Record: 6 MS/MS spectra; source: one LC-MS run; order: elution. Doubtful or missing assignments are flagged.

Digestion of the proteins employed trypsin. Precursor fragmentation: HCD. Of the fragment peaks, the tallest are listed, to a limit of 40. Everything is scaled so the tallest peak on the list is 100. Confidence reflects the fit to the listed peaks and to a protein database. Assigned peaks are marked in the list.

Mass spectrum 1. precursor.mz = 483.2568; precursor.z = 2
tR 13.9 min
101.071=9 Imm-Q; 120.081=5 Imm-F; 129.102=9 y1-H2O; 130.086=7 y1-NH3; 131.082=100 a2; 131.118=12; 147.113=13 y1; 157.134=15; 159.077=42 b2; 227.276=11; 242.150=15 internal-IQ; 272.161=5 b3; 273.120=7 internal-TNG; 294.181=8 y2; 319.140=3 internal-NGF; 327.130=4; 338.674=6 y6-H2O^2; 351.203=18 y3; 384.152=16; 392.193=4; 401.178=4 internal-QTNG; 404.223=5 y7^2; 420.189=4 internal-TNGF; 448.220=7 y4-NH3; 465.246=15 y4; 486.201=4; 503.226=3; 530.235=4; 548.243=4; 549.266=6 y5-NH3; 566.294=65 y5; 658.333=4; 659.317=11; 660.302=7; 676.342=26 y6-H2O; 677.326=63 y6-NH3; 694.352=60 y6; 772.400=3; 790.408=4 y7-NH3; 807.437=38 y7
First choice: SAIQTNGFK [99%]
Intensity explained: 84%
Cleavage: one end was not made by the enzyme

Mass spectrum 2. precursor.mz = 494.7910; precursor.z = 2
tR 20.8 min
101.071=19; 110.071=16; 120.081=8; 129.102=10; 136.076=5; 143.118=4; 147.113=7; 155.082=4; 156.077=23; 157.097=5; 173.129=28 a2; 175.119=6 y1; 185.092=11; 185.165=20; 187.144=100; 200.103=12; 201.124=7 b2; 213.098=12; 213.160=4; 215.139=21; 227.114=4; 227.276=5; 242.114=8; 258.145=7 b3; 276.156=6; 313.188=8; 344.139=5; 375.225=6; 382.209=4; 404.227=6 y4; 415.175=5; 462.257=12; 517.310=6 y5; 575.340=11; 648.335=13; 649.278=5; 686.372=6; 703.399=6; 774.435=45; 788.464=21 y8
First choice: TVGTLIAASR [70%]

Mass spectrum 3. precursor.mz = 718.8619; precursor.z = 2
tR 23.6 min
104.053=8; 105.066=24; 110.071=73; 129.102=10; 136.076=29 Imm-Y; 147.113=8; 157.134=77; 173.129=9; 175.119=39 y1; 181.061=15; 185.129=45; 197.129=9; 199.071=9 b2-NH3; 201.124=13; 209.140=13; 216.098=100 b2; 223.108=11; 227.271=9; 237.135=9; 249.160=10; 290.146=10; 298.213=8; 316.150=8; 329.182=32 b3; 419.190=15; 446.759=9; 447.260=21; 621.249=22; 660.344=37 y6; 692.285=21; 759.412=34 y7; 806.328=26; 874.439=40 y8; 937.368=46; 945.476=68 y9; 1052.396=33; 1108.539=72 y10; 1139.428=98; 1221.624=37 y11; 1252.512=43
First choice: SQLYADVSQGNVR [99%]
Intensity explained: 41%
Cleavage: one end was not made by the enzyme

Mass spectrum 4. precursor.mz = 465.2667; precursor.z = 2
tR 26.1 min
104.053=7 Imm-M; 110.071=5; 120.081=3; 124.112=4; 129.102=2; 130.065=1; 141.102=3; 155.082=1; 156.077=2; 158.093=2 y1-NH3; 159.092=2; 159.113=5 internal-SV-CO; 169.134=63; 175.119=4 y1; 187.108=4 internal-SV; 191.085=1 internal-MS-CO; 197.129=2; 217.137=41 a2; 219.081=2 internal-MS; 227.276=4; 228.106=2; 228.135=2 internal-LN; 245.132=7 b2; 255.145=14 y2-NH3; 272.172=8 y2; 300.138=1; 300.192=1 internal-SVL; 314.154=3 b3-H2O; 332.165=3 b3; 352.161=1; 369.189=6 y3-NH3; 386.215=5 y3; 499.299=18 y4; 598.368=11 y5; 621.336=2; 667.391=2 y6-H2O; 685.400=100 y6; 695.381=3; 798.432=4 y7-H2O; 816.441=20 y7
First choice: LMSVLNPR [99%]
Intensity explained: 72%
Cleavage: one end was not made by the enzyme

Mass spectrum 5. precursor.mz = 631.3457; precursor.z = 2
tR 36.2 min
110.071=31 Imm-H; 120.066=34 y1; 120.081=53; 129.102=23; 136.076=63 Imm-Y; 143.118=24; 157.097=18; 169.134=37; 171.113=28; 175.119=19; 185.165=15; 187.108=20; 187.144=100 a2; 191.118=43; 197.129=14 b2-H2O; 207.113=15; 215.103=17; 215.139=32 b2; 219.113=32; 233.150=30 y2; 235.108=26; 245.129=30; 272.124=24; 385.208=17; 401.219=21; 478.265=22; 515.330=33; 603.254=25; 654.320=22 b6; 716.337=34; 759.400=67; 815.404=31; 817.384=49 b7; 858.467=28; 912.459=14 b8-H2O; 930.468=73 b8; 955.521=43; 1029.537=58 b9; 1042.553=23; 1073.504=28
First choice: TLSSQHYLVIT [99%]
Intensity explained: 40%
Cleavage: one end was not made by the enzyme

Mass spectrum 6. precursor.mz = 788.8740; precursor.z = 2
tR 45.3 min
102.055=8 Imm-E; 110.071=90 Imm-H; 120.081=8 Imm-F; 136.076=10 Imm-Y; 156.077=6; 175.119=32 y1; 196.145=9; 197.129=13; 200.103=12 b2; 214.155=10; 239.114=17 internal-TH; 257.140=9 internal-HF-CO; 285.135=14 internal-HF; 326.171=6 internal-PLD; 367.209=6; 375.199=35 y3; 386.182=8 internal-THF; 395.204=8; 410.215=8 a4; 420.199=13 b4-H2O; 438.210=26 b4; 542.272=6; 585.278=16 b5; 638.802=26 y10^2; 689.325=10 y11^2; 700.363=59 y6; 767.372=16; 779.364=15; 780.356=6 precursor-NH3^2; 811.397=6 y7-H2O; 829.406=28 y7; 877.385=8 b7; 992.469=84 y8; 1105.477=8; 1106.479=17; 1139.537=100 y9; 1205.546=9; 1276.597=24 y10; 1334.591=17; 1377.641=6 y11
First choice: (+43.01)-GVTHFYEPLDAER [85%]
Intensity explained: 83%